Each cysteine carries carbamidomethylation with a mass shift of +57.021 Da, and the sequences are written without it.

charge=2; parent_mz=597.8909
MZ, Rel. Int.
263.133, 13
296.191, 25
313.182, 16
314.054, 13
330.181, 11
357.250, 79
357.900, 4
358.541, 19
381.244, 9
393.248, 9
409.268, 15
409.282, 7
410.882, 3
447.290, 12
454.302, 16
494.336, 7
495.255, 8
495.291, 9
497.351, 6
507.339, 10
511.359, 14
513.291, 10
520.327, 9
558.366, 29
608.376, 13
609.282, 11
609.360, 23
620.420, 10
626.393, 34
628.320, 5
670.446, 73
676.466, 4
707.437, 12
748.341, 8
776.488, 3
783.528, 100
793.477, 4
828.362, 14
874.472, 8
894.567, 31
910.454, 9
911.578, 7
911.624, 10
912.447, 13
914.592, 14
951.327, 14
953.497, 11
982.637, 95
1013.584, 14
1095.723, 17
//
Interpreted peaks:
- y(3), 357.250
- y(6), 670.446
- y(7), 783.528
- y(8), 911.578
- y(9), 982.637
- y(10), 1095.723
- y(8)-NH3, 894.567
- y(8)-H2O^2, 447.290
- b(6)-H2O, 620.420
- b(7)-H2O, 707.437
Plausible peptides:
#1 VLAQLISLPIK: 0.99
PTMs: none | Formula: C57H103N13O14 | Calculated monoisotopic mass: 1193.7747 Da | Precursor mass error: -6.3 ppm | Bonds covered: 6 of 10 | Protein: Fibrous sheath-interacting protein 2 (Fsip2, A2ARZ3) | Protein positions: 4161-4171 | Species: Mus musculus | Neutral mass: 1193.767 Da | Order not shown by the fragments: I6-L8, P9-K11

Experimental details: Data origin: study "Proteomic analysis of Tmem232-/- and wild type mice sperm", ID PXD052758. The material is from Mus musculus. Cleaved with trypsin. The mass spectrometer was timsTOF Pro. Peaks come from MaxQuant's processed lists, in which most multiply charged fragments are given as 1+.